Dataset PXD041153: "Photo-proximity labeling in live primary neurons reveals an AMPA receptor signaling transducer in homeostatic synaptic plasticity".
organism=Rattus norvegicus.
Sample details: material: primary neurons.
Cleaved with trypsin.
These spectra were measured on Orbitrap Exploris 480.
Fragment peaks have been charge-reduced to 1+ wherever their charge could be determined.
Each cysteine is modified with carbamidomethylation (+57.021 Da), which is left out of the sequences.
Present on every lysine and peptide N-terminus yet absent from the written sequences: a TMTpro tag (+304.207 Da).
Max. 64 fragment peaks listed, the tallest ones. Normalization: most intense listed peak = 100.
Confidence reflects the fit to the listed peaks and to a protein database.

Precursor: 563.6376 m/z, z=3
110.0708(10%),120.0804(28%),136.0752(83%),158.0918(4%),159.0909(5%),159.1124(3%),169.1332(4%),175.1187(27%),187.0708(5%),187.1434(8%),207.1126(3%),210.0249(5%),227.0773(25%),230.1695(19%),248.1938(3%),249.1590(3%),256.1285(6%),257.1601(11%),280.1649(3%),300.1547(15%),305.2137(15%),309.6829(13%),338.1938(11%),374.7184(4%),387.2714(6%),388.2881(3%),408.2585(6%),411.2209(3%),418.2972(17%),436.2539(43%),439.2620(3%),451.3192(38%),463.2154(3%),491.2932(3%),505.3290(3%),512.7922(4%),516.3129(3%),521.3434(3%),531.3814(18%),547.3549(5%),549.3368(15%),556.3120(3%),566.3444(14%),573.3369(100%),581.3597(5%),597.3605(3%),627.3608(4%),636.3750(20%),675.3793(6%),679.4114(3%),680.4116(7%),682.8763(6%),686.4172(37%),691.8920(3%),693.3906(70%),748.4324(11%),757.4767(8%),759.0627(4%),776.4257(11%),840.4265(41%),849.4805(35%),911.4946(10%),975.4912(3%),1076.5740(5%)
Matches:
#1 MISGM(ox)YLGEIVR (firm)
Elemental formula: C68[13C]7H126N16[15N]2O21S2; Calculated mass: 1687.8962 Da; Precursor error: -3.1 ppm; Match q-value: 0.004; Order not fixed by the main ion series: I10-V11
Peak labels:
* 136.08 = imm(Y)
* 158.09 = y(1)-NH3
* 175.12 = y(1)
* 187.07 = int GE
* 257.16 = y(2)-NH3
* 300.15 = int LGE
* 305.21 = intact tag
* 387.27 = y(3)
* 408.26 = a(1)
* 436.25 = b(1)
* 463.22 = int YLGE
* 516.31 = y(4)
* 521.34 = a(2)
* 549.34 = b(2)
* 556.31 = y(5)-NH3
* 573.34 = y(5)
* 636.38 = b(3)
* 675.38 = b(4)-H2O
* 686.42 = y(6)
* 693.39 = b(4)
* 776.43 = b(5)-CH4SO
* 840.43 = b(5)
* 849.48 = y(7)
* 1076.57 = y(10)-CH4SO